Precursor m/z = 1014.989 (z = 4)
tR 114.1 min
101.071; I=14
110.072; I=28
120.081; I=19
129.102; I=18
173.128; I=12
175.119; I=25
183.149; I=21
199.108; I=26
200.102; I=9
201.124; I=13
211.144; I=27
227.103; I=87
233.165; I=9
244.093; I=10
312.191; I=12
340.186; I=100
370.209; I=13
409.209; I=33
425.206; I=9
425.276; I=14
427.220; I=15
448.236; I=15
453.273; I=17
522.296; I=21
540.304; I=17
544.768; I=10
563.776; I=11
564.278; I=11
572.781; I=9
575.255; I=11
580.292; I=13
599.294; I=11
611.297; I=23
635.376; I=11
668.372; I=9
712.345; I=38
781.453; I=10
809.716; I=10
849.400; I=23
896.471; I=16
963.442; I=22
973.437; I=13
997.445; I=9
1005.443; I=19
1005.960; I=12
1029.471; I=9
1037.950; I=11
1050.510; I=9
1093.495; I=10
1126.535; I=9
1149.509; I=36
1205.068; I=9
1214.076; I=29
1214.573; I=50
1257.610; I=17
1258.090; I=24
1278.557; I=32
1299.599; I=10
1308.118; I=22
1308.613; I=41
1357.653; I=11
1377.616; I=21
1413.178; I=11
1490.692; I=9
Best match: IPEISIQDM(+15.99)TAQVTSPSGKTHEAEIVEGENHTYC(+57.02)IR
Est. probability: 99%
Modified residues: oxidation on M9 and carbamidomethylation on C34
Formula: C171H274N48O62S2
Matched intensity: 80%
Source protein: Filamin-A (FLNA, P21333)
Precursor neutral mass: 4055.927 Da
Annotated peaks:
101.071; I=14 <imm. Q>
110.072; I=28 <imm. H>
120.081; I=19 <?>
129.102; I=18 <?>
173.128; I=12 <int. IS-CO>
175.119; I=25 <y1>
183.149; I=21 <a2>
199.108; I=26 <int. PE-CO>
200.102; I=9 <int. AQ>
201.124; I=13 <int. IS>
211.144; I=27 <b2>
227.103; I=87 <int. PE>
233.165; I=9 <?>
244.093; I=10 <int. QD>
312.191; I=12 <a3>
340.186; I=100 <b3>
370.209; I=13 <int. PSGK>
409.209; I=33 <?>
425.206; I=9 <y6^2>
425.276; I=14 <a4>
427.220; I=15 <int. PEIS>
448.236; I=15 <y3>
453.273; I=17 <b4>
522.296; I=21 <b5-H2O>
540.304; I=17 <b5>
544.768; I=10 <?>
563.776; I=11 <?>
564.278; I=11 <y14^3>
572.781; I=9 <?>
575.255; I=11 <y9^2>
580.292; I=13 <?>
599.294; I=11 <?>
611.297; I=23 <y4>
635.376; I=11 <b6-H2O>
668.372; I=9 <?>
712.345; I=38 <y5>
781.453; I=10 <b7>
809.716; I=10 <y21^3>
849.400; I=23 <y6>
896.471; I=16 <b8>
963.442; I=22 <y7>
973.437; I=13 <?>
997.445; I=9 <?>
1005.443; I=19 <?>
1005.960; I=12 <?>
1029.471; I=9 <y17^2>
1037.950; I=11 <?>
1050.510; I=9 <?>
1093.495; I=10 <?>
1126.535; I=9 <b10-H2O>
1149.509; I=36 <y9>
1205.068; I=9 <y21-H2O^2>
1214.076; I=29 <y21^2>
1214.573; I=50 <y21^2 iso1>
1257.610; I=17 <y22^2>
1258.090; I=24 <?>
1278.557; I=32 <y10>
1299.599; I=10 <y23-NH3^2>
1308.118; I=22 <y23^2>
1308.613; I=41 <y23^2 iso1>
1357.653; I=11 <y24^2>
1377.616; I=21 <y11>
1413.178; I=11 <y25-NH3^2>
1490.692; I=9 <y12>

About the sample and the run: This one is from Homo sapiens. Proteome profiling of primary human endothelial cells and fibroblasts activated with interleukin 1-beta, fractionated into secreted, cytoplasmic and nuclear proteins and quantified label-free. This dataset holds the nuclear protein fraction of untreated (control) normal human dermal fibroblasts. Recorded for this sample: material: primary fibroblasts; treatment: untreated control; extract: nuclear protein fraction; method: LC-MS/MS Q Exactive, data-dependent, label-free. Digestion protease: trypsin. How were the ions fragmented? By HCD.